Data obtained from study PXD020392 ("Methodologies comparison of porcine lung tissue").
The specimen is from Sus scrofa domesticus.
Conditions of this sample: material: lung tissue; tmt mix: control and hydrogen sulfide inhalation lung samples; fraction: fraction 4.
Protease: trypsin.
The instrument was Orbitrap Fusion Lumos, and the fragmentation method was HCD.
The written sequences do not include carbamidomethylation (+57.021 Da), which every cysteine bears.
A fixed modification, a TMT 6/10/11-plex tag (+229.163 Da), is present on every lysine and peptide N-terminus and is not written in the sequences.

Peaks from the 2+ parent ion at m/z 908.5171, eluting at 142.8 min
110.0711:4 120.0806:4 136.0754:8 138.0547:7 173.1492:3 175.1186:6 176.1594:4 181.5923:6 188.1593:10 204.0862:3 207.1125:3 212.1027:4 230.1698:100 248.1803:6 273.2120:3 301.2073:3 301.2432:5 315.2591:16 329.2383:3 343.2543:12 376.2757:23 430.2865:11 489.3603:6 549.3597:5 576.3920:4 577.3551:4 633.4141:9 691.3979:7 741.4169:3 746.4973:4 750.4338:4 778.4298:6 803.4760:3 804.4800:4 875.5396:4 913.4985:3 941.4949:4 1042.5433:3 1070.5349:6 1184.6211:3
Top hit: ISFNSYELGSLK
Reliability: 0.99
Chemical formula: C78[13C]8H136N16[15N]2O24
Bond coverage: 11 of 11
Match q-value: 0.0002
Taxon: Sus scrofa
Neutral mass: 1815.020 Da
Annotated peaks: 120.0806: immonium F | 136.0754: immonium Y | 230.1698: intact tag | 315.2591: a1 | 343.2543: b1 | 376.2757: y1 | 430.2865: b2 | 489.3603: y2 | 549.3597: a3 | 576.3920: y3 | 577.3551: b3 | 633.4141: y4 | 691.3979: b4 | 746.4973: y5 | 750.4338: a5 | 778.4298: b5 | 875.5396: y6 | 913.4985: a6 | 941.4949: b6 | 1042.5433: a7 | 1070.5349: b7